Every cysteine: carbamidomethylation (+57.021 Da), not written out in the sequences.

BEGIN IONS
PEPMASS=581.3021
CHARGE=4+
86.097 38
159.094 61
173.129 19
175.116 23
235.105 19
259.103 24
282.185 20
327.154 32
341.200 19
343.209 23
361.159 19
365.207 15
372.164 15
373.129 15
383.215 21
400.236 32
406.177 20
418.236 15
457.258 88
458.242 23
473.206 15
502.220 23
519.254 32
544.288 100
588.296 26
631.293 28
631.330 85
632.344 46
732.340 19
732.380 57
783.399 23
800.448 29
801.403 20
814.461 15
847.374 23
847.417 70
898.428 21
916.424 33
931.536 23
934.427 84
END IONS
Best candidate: FSGNLLVSLLGTWSDTSSGGPAR (near certain, 99%)
Mods: none
Mass error: +6.1 ppm
From protein: Protein transport protein Sec61 subunit alpha isoform 1 (SEC61A1, P61619)
Location: 312-334
Protein's organism: Homo sapiens
Precursor neutral mass: 2321.179 Da
Annotated peaks:
immonium L/I: 86.10
immonium W: 159.09
y1: 175.12
b2: 235.11
int(SGN): 259.10
y3: 343.21
y4: 400.24
b4: 406.18
y5: 457.26
int(LGTW): 458.24
b5-NH3: 502.22
b5: 519.25
y6: 544.29
b6: 632.34
b8-NH3: 801.40
y9: 847.37
y10-H2O: 916.42
b9: 931.54
y10: 934.43

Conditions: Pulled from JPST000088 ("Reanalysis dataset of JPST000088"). The sample originates from Homo sapiens. Raw data were re-searched with three search engines and a combined score under target-decoy FDR control. Runs are repeated analyses of the same fibroblast line, with no experimental groups. Protein digestion was performed with trypsin. Data were collected on TripleTOF 5600.